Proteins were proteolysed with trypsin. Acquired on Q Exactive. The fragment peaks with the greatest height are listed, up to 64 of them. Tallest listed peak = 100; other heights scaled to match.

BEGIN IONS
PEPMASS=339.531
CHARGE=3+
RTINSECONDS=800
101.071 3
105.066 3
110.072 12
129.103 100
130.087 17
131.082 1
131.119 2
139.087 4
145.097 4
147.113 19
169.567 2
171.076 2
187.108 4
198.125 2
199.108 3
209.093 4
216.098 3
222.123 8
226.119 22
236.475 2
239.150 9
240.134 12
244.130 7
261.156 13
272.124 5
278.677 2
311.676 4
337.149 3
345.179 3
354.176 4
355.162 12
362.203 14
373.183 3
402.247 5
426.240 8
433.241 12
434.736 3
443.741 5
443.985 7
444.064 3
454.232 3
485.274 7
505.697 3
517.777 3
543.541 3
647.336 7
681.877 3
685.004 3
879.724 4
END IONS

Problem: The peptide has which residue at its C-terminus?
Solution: K, that is, lysine.

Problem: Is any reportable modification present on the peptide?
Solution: Negative.

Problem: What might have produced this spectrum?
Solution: IQKDVATNK 99%

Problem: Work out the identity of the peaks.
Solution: y1 147.113, y2 261.156, y2(2+) 131.082, y3 362.203, y4 433.241, y6 647.336, b4 485.274, y1-H2O 129.103, y1-NH3 130.087, y2-NH3 244.130, y3-NH3 345.179, y8-NH3(2+) 443.741, imm Q 101.071

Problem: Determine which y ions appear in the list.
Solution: y1, y2, y3, y4 and y6.

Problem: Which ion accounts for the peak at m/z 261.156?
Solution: You are looking at y2 at m/z 261.156, which corresponds to the last 2 residues (NK), charge 1+.

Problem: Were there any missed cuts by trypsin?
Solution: 1 left uncut: after K3.

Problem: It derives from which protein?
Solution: HAMP domain protein (TPHV1_70002, A0A0B7GWS7, Treponema phagedenis), residues 107 to 115; number of other genes with the same peptide: 1.